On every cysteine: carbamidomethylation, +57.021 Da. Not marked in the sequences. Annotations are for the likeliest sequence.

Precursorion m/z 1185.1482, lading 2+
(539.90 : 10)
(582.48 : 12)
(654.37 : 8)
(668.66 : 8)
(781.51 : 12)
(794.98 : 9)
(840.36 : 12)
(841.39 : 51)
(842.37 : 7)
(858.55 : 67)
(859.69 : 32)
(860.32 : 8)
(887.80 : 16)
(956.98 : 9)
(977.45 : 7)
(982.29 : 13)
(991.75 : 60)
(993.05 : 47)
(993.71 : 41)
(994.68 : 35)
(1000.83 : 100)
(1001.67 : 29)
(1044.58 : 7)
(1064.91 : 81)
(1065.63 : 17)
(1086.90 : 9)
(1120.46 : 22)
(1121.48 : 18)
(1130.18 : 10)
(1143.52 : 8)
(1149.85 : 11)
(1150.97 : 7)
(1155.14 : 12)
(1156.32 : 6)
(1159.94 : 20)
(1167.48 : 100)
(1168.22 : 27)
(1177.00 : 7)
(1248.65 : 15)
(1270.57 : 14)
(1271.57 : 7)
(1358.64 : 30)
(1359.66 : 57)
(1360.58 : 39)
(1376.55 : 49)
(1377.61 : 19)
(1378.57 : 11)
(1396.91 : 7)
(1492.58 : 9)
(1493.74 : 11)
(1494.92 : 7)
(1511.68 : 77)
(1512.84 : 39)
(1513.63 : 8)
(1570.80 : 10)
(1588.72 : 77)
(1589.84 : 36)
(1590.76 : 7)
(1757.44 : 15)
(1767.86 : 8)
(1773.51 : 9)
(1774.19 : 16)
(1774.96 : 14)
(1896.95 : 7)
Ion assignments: y7 (858.55); y9 (1120.46); y10 (1248.65); y11 (1376.55); y13 (1588.72); y13++ (794.98); y17++ (1000.83); y18++ (1064.91); b7 (781.51); b13 (1511.68); b15 (1767.86); y7-H2O (840.36); y7-NH3 (841.39); y11-H2O (1358.64); y13-H2O (1570.80); b8-H2O (860.32); b13-H2O (1493.74); parent-NH3++ (1177.00); y7-NH3 M+1 (842.37); y7 M+1 (859.69); y11 M+1 (1377.61); b13-H2O M+1 (1494.92); b13 M+1 (1512.84); y13 M+1 (1589.84)
What it could be: {"IKKPEGKPDQKFDQKQELGR": "99%"}
PTMs: none | Theoretical neutral mass: 2368.2863 Da | Precursor error: -1.9 ppm | Intensity explained: 51% | Bond coverage: 8 of 19 | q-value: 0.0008 | From protein: Matrin-3 (MATR3, P43243) | Position in protein: 477-496

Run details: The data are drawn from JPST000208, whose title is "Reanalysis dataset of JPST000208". The sample was taken from Homo sapiens. The sample: material: cultured cells; health: colorectal cancer; mixed cell lines: SW480 (non-metastatic) and SW620 (metastatic). Proteins were digested with trypsin. Mass spectrometer: LTQ Orbitrap Velos. Expect fragment mass errors of up to 0.5 m/z.